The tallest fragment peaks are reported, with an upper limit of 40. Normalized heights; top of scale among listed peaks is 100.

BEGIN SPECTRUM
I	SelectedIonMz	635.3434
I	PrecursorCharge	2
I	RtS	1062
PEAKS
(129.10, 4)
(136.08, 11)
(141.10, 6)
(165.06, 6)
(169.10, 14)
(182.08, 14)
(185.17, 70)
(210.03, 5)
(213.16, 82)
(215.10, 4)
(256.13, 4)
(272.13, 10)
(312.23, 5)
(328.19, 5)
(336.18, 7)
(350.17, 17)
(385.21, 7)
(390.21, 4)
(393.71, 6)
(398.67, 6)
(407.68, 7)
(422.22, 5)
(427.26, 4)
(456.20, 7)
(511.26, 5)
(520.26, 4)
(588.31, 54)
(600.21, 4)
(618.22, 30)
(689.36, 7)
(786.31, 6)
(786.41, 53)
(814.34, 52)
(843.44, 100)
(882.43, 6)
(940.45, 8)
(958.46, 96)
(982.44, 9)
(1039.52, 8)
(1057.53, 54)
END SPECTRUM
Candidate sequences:
- VLVDGPTPTTNR - 99%
Mods: none
Calculated monoisotopic mass: 1268.6725 Da
Mass error: -0.2 ppm
Share of listed intensity explained: 74%
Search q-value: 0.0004
Observed mass: 1268.672 Da
Peaks accounted for:
| m/z | ion |
|---|---|
| 185.17 | a2 |
| 213.16 | b2 |
| 215.10 | int. VD |
| 256.13 | int. GPT |
| 272.13 | int. VDG |
| 312.23 | b3 |
| 328.19 | int. LVD |
| 336.18 | y6-H2O(2+) |
| 385.21 | int. LVDG |
| 390.21 | y3 |
| 393.71 | y7(2+) |
| 422.22 | y8(2+) |
| 427.26 | b4 |
| 520.26 | y10-H2O(2+) |
| 588.31 | y5 |
| 689.36 | y6 |
| 786.41 | y7 |
| 843.44 | y8 |
| 940.45 | y9-H2O |
| 958.46 | y9 |
| 1039.52 | y10-H2O |
| 1057.53 | y10 |

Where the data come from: The biological source of the sample is Candidatus Kuenenia stuttgartensis. Cell extract of the anammox bacterium Kuenenia stuttgartiensis strain CSTR1 was separated by size exclusion chromatography into 0.5 mL fractions. Each fraction and the crude extract were analysed by shotgun proteomics to map protein elution profiles. The sample: run type: fraction series; strain: CSTR1; material: cell extract; extract: size exclusion fraction F4 (0.5 mL); fraction: F4. The protein sample was treated with trypsin for digestion. The instrument was Orbitrap Fusion, and the fragmentation method was HCD.